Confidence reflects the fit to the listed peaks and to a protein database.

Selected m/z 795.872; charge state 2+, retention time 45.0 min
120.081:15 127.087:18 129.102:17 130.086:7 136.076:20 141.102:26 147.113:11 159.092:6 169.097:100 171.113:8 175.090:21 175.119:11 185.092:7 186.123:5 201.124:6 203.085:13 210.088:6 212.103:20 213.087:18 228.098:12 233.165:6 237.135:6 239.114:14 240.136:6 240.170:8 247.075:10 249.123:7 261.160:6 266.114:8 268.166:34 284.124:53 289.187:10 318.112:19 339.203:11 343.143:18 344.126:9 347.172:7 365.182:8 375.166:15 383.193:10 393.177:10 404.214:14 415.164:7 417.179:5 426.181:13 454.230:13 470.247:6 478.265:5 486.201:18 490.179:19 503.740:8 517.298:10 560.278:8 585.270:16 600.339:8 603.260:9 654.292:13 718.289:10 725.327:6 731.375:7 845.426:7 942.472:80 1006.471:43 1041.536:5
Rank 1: AMDPAVPNM[Oxidation]MIDAAK
ID confidence: weak
Lower-ranked matches: AMDPAVPNMM[Oxidation]IDAAK, weak
Too few site-determining ions to place the modification firmly.
From protein: Protein diaphanous homolog 1 (DIAPH1, O60610) | Location: 247-261 | Species: Homo sapiens
Annotation (best match):
147.11	y1+ +K
289.19	y3+ +AA
404.21	y4+ +D
517.30	y5+ +I
1006.47	y9+
503.74	y9++
203.09	b2+ +AM
318.11	b3+ +D
415.16	b4+ +P
486.20	b5+ +A
585.27	b6+ +V
129.10	y1-H2O+
130.09	y1-NH3+
201.12	y2-NH3+
731.38	y7-CH4SO+
942.47	y9-CH4SO+
1041.54	y10-CH4SO+
175.09	a2+
268.17	internal-PAV
284.12	internal-DPA
344.13	internal-MDP
383.19	internal-DPAV
490.18	internal-PNM[Oxidation]M
603.26	internal-PNM[Oxidation]MI
718.29	internal-PNM[Oxidation]MID

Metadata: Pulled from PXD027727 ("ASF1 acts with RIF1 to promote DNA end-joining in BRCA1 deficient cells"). Biological source: Homo sapiens. The peptides result from digestion with trypsin. Which instrument and fragmentation? Q Exactive HF and HCD.